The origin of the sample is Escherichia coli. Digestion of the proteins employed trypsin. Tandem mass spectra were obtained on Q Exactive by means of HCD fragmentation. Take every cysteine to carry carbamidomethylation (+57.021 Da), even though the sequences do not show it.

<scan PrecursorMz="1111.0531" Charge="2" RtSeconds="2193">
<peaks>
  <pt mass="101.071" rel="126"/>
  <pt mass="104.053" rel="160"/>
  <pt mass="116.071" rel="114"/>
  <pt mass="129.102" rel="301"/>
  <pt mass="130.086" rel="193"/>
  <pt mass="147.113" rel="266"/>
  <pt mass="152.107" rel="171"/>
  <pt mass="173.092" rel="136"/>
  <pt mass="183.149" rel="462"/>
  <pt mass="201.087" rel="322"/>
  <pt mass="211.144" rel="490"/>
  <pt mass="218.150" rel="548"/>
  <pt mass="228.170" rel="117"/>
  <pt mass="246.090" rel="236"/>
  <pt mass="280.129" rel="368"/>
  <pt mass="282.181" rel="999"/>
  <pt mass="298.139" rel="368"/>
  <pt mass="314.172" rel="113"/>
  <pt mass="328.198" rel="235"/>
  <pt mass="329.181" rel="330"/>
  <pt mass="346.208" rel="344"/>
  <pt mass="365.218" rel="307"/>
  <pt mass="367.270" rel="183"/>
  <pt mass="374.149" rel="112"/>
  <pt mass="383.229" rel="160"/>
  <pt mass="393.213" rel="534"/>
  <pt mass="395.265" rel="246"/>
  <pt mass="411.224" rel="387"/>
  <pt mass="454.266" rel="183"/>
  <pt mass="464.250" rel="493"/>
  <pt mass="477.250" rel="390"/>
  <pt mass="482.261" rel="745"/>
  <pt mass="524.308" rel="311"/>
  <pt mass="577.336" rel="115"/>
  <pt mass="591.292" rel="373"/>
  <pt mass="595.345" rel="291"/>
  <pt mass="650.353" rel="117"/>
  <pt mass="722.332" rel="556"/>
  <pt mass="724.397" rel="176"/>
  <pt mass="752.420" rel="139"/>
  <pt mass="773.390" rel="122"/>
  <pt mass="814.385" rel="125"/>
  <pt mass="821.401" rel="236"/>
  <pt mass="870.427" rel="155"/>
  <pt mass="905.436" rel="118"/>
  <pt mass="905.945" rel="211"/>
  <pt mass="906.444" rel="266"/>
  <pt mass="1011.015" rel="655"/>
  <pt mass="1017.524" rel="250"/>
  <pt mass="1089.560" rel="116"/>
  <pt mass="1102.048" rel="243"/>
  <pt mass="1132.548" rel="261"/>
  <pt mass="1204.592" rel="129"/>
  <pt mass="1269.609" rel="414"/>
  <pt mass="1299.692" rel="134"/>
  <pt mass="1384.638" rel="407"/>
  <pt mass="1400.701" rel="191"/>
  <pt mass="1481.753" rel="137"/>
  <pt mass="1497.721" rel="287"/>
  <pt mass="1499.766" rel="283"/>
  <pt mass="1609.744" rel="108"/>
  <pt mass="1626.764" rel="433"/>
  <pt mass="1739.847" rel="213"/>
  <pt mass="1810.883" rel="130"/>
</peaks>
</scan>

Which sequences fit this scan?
{"EAPLAIELDHDK[Crotonyl]VMNMQAK": "99%"}

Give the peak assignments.
282.18 is int(APL), 482.26 is b5, 1011.02 is y17++, 722.33 is y6, 218.15 is y2, 393.21 is b4-H2O, 464.25 is b5-H2O, 211.14 is int(PL), 183.15 is int(PL-CO), 1626.76 is y13, 1269.61 is y10, 1384.64 is y11, 477.25 is y4, 411.22 is b4, 591.29 is y5, 280.13 is b3-H2O, 298.14 is b3, 346.21 is y3, 329.18 is y3-NH3, 201.09 is b2, 524.31 is int(PLAIE), 129.10 is y1-H2O, 595.35 is b6, 1497.72 is y12, 1499.77 is b13, 906.44 is y15++ M+1, 147.11 is y1, 1132.55 is y9, 1017.52 is y8, 395.27 is int(PLAI), 1102.05 is p-H2O++, 246.09 is int(MN), 821.40 is y7, 328.20 is y3-H2O, 1739.85 is y14, 905.95 is y15++, 130.09 is y1-NH3, 1400.70 is b12, 454.27 is a5, 383.23 is a4, 104.05 is immonium M, 870.43 is y14++, 1481.75 is b13-H2O, 173.09 is a2, 1810.88 is y15, 1204.59 is b11, 101.07 is immonium Q, 1089.56 is b10, 577.34 is b6-H2O, 314.17 is int(AIE), 374.15 is int(NMQ), 1609.74 is y13-NH3

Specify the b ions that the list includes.
b2, b3, b4, b5, b6, b10, b11, b12 and b13.

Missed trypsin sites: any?
No missed cleavages.